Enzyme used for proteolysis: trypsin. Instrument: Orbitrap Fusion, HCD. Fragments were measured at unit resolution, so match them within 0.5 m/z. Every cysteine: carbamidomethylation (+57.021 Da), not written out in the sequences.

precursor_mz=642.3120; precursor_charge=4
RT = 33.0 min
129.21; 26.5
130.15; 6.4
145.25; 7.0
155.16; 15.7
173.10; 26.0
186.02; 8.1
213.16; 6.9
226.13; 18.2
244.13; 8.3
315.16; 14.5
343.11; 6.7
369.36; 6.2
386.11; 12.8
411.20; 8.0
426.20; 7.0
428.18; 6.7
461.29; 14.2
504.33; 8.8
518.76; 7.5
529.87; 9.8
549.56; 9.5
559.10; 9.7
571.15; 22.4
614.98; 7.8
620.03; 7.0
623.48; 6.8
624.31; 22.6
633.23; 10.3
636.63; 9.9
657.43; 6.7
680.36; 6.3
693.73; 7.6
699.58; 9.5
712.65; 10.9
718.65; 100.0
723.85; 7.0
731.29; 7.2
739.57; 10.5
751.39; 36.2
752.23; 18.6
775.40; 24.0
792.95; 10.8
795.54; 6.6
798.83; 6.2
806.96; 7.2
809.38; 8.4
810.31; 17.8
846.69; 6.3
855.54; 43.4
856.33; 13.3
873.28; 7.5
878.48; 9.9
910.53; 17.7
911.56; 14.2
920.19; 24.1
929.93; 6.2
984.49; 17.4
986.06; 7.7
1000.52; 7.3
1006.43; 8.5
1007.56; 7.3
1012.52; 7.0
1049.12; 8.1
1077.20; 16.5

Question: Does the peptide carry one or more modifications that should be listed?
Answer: No, nothing to report.

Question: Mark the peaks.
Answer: 145.25 a2+, 155.16 b2-H2O+, 173.10 b2+, 226.13 b3-H2O+, 244.13 b3+, 315.16 b4+, 343.11 y3-H2O+, 461.29 y8++, 518.76 y9++, 549.56 b16+++, 623.48 y5+, 680.36 y12++, 699.58 y18+++, 718.65 y19+++, 751.39 y6+, 752.23 y6+ isotope, 775.40 y21+++, 806.96 y14++, 855.54 y15++, 920.19 y16++, 984.49 y17++, 1077.20 y19++

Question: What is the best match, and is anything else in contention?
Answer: ATAAVGQEEPPRHGEDLGKDFGER
Confidence in the match: 99%

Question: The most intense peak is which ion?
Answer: The peak at m/z 718.65 belongs to y19+++, i.e. the last 19 residues (GQEEPPRHGEDLGKDFGER), charge 3+.